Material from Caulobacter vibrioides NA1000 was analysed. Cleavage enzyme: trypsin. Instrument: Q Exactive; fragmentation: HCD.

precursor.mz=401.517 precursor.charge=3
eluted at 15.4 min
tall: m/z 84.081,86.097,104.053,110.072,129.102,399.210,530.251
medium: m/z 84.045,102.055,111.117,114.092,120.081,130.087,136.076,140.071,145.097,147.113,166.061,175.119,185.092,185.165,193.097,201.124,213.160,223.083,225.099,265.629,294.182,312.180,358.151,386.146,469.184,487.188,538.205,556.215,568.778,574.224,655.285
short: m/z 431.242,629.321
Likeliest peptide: [Formyl]-HGYTSVMSHR - 0.80
Fragment annotation: 104.053 imm M, 110.072 imm H, 136.076 imm Y, 166.061 b1+, 175.119 y1+, 223.083 b2+, 225.099 internal SH, 265.629 y4++, 312.180 y2+, 358.151 a3+, 386.146 b3+, 399.210 y3+, 469.184 b4-H2O+, 530.251 y4+, 556.215 b5-H2O+, 574.224 b5+, 629.321 y5+, 655.285 b6-H2O+